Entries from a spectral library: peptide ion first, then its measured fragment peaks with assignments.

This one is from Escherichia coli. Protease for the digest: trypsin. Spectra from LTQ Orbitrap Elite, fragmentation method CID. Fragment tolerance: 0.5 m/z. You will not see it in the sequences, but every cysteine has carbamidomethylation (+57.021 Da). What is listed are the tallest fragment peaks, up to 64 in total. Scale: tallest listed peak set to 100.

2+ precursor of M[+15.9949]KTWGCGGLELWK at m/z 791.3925
272.17 | 14%; 332.98 | 86% "y2"; 334.13 | 8%; 408.06 | 17%; 446.25 | 64% "y3";
447.41 | 16% "y3 isotope"; 479.36 | 18%; 481.32 | 8%; 489.42 | 11%; 499.95 | 9%;
503.30 | 9%; 545.52 | 26%; 550.12 | 14%; 575.32 | 13% "y4"; 602.45 | 75%;
603.61 | 11%; 630.29 | 10%; 631.44 | 15%; 642.21 | 8%; 645.57 | 10%;
652.37 | 12%; 676.82 | 14%; 679.32 | 9%; 688.33 | 12% "y5"; 689.38 | 9%;
703.41 | 100%; 704.44 | 14%; 711.07 | 9%; 727.49 | 14%; 746.42 | 18%;
752.39 | 8%; 755.91 | 9%; 756.60 | 10%; 759.36 | 9%; 762.81 | 11%;
773.33 | 35%; 774.41 | 8%; 780.29 | 22% "b6"; 781.47 | 15%; 802.44 | 32% "y7";
803.52 | 20% "y7 isotope"; 829.36 | 9%; 861.43 | 50%; 879.45 | 31%; 880.41 | 20%;
893.49 | 14%; 903.41 | 45%; 904.42 | 15%; 962.39 | 30% "y8"; 980.42 | 14%;
981.26 | 12%; 1015.14 | 9%; 1032.65 | 37%; 1052.42 | 9%; 1053.42 | 10%;
1087.46 | 9%; 1090.30 | 12%; 1111.28 | 10%; 1118.40 | 20% "b10-H2O"; 1136.31 | 40% "b10";
1137.22 | 20% "b10 isotope"; 1218.84 | 13%; 1231.60 | 19% "b11-H2O"; 1249.28 | 23%
Posterior probability: 90%

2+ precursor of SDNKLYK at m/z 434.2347
129.04 | 59% "y1-H2O"; 129.90 | 54%; 130.86 | 12%; 135.93 | 10% "Y immonium"; 147.10 | 100% "y1";
156.89 | 46%; 158.07 | 12%; 172.91 | 27%; 174.95 | 56% "a2"; 185.10 | 8% "b2-H2O";
199.04 | 14%; 201.10 | 8%; 202.90 | 53% "b2"; 209.10 | 14%; 217.08 | 9%;
226.02 | 18%; 226.93 | 7%; 229.99 | 7%; 230.92 | 18%; 232.11 | 9%;
242.89 | 15%; 259.94 | 11%; 274.00 | 13%; 287.91 | 12%; 292.05 | 15% "y2-H2O";
293.02 | 7%; 310.09 | 63% "y2"; 311.16 | 7%; 316.13 | 8%; 317.15 | 7%;
318.58 | 9%; 323.28 | 8%; 331.94 | 8%; 333.63 | 45% "y5++"; 356.20 | 16%;
370.33 | 13%; 372.18 | 9%; 373.28 | 9%; 387.10 | 9%; 388.13 | 11%;
389.12 | 12%; 406.25 | 9%; 410.18 | 12%; 415.17 | 8%; 416.06 | 19%;
417.02 | 15%; 423.18 | 39% "y3"; 424.34 | 20%; 425.40 | 25% "prec-H2O++"; 445.34 | 9%;
499.31 | 17%; 519.26 | 8%; 540.14 | 13% "b5-H2O"; 551.22 | 23% "y4"; 558.22 | 32% "b5";
559.34 | 12% "b5 isotope"; 589.39 | 7%; 648.38 | 9%; 649.73 | 9%; 665.34 | 43% "y5";
666.24 | 16% "y5 isotope"; 693.55 | 11%; 721.25 | 48% "b6"; 722.40 | 13% "b6 isotope"
Posterior probability: 99%

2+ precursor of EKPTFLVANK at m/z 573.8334
171.08 | 8%; 174.90 | 16%; 195.25 | 7%; 211.49 | 9%; 221.90 | 24%;
222.94 | 9%; 231.90 | 8%; 235.10 | 32%; 240.06 | 100% "b2-H2O"; 244.15 | 10% "y2-NH3";
254.03 | 9%; 258.30 | 8% "b2"; 261.09 | 7% "y2"; 263.02 | 46%; 263.65 | 9%;
285.10 | 10%; 286.16 | 15%; 299.00 | 8%; 300.11 | 8%; 301.16 | 8%;
302.15 | 15%; 303.48 | 7%; 314.16 | 10% "y3-H2O"; 330.81 | 11%; 332.27 | 13% "y3";
345.04 | 8%; 355.24 | 11% "b3"; 399.30 | 9%; 409.37 | 9%; 416.29 | 15%;
428.16 | 13% "a4"; 431.36 | 16% "y4"; 440.12 | 8%; 442.16 | 84%; 442.83 | 28%;
448.21 | 8%; 450.26 | 15%; 498.27 | 19%; 509.26 | 10% "y9++"; 529.20 | 10%;
537.25 | 7%; 539.23 | 11%; 543.06 | 14%; 543.97 | 15%; 546.19 | 8%;
552.55 | 10%; 555.17 | 34%; 556.13 | 39%; 557.21 | 16%; 564.24 | 8%;
565.00 | 70% "prec-H2O++"; 691.27 | 8% "y6"; 727.31 | 9%; 786.49 | 13%; 798.50 | 7% "b7-NH3";
868.41 | 14% "b8-H2O"; 883.48 | 25%; 884.56 | 11%; 885.53 | 11%; 886.49 | 9%;
889.38 | 67% "y8"; 890.34 | 42% "y8 isotope"; 902.40 | 8%; 1011.37 | 13%
Posterior probability: 99%